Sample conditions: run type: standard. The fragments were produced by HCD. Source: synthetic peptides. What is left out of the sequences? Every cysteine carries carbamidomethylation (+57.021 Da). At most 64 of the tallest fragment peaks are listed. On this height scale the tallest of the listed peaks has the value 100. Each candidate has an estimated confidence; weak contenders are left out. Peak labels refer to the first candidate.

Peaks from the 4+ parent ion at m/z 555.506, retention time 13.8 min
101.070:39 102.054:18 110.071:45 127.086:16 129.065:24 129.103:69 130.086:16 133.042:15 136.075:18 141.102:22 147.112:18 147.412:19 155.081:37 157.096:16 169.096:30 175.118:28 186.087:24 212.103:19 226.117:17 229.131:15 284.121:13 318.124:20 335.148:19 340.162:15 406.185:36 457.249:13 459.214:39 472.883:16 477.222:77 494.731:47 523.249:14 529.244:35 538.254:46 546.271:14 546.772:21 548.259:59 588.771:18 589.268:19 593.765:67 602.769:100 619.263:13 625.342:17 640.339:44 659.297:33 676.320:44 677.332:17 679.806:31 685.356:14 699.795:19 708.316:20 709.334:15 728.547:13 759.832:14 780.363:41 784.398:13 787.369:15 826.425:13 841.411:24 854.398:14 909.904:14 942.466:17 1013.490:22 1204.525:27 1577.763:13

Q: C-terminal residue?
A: Arginine, R.

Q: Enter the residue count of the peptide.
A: Its length is 22 residues.

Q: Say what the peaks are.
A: 101.070 Imm-Q; 102.054 Imm-E; 110.071 Imm-H; 127.086 PG-CO internal; 133.042 Imm-C(cam); 136.075 Imm-Y; 155.081 PG internal; 175.118 y1; 186.087 GQ internal; 212.103 PGG internal; 284.121 EPG internal; 318.124 y2-NH3; 335.148 y2; 340.162 PGGQ internal; 406.185 y3; 459.214 b9 2+; 477.222 y4; 494.731 b10 2+; 529.244 b11-H2O 2+; 548.259 y5; 593.765 b12-H2O 2+; 602.769 b12 2+; 659.297 y6-NH3; 676.320 y6; 679.806 b14 2+; 708.316 b15 2+; 780.363 b8; 1204.525 b12

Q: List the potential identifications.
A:
1. RGSYGSTAHASEPGGQQAAACR [99%]